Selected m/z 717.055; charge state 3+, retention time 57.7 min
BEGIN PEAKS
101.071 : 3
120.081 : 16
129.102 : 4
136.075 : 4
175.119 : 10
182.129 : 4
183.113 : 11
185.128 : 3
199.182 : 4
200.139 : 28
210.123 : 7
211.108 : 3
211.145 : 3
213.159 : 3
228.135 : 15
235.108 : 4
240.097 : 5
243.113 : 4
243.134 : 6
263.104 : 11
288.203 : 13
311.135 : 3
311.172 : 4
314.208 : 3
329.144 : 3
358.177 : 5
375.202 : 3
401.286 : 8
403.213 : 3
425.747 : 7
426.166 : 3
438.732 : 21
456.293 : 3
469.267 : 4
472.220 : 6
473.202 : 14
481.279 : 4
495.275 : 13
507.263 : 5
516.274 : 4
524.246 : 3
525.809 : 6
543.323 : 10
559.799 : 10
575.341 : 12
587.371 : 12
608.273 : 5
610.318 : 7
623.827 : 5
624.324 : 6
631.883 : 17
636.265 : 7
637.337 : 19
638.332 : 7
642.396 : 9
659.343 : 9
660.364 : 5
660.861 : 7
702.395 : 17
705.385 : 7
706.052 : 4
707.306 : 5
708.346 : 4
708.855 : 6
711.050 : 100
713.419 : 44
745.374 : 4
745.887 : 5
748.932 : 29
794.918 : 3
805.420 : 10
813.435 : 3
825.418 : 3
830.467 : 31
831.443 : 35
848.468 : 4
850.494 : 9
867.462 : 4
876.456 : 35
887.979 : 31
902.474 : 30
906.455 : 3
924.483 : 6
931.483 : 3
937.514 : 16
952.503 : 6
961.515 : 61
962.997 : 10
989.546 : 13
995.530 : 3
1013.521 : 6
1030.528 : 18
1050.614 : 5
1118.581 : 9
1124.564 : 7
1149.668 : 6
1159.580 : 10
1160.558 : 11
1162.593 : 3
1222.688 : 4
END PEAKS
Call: QVFDYAYIVLSHAVSPLAR
Conf.: 99%
Formula: C101H153N25O27
Matched intensity: 54%
Cleavages seen: 15 of 18
Marked peaks:
711.05 → prec-H2O 3+
961.52 → y17 2+
713.42 → y7
887.98 → y16 2+
830.47 → y15 2+
748.93 → y14 2+
200.14 → a2
631.88 → y12 2+
120.08 → imm. F
937.51 → y9
228.14 → b2
473.20 → b4-NH3
575.34 → y11 2+
263.10 → FD internal
543.32 → y5
175.12 → y1
642.40 → y6
850.49 → y8
636.27 → b5-NH3
425.75 → y8 2+
210.12 → b2-H2O
525.81 → y10 2+
1149.67 → y11
952.50 → b17 2+
472.22 → b4-H2O
1050.61 → y10
707.31 → b6-NH3
358.18 → b3-NH3
469.27 → y9 2+
745.37 → b13-H2O 2+
136.08 → imm. Y
235.11 → YA internal
375.20 → b3
185.13 → LA internal
211.11 → b2-NH3
456.29 → y4
213.16 → IV internal
211.15 → PL internal
101.07 → a1
426.17 → FDY internal
794.92 → b14-H2O 2+

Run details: The sample: run type: standard. The spectra were recorded with HCD fragmentation. No biological sample was used; the peptides were synthesised.